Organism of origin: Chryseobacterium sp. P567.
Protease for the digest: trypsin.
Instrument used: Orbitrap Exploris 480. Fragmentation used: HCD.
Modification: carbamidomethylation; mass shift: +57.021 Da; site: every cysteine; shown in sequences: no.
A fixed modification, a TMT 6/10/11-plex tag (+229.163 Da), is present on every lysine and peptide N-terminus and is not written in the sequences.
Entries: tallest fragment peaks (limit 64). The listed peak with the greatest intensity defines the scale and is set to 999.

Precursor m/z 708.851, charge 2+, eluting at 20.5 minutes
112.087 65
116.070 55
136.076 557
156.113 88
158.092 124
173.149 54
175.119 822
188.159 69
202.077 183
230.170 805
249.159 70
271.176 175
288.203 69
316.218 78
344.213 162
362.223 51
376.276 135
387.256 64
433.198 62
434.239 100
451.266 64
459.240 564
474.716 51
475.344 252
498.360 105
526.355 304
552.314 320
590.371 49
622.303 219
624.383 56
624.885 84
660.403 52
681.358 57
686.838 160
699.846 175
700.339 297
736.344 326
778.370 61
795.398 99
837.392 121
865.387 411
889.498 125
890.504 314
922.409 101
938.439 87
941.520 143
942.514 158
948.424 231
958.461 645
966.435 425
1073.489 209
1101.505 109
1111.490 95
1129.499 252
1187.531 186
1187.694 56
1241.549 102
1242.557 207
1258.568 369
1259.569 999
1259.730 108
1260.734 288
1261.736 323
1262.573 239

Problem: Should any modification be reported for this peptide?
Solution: Modifications to report: none.

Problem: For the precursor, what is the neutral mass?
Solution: Taking the proton mass 1.00728 off the m/z and then multiplying by 2 gives 1415.687 Da.

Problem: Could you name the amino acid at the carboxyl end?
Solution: The residue is arginine (R).

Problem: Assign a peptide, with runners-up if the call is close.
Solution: NDYNETYLR
Conf.: confident, 99%

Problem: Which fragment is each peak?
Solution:
112.087	Imm-R-NH3
136.076	Imm-Y
158.092	y1-NH3
175.119	y1
230.170	whole tag
271.176	y2-NH3
288.203	y2
316.218	a1
344.213	b1
434.239	y3-NH3
451.266	y3
459.240	b2
552.314	y4
622.303	b3
681.358	y5
699.846	precursor-H2O^2
700.339	precursor-NH3^2
736.344	b4
778.370	y6-NH3
795.398	y6
837.392	a5
865.387	b5
938.439	a6
948.424	b6-H2O
958.461	y7
966.435	b6
1073.489	y8
1101.505	a7
1111.490	b7-H2O
1129.499	b7

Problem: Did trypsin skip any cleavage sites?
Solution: None present.

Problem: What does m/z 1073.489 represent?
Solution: mz=1073.489; ion=y8; description=the last 8 residues (DYNETYLR), charge 1+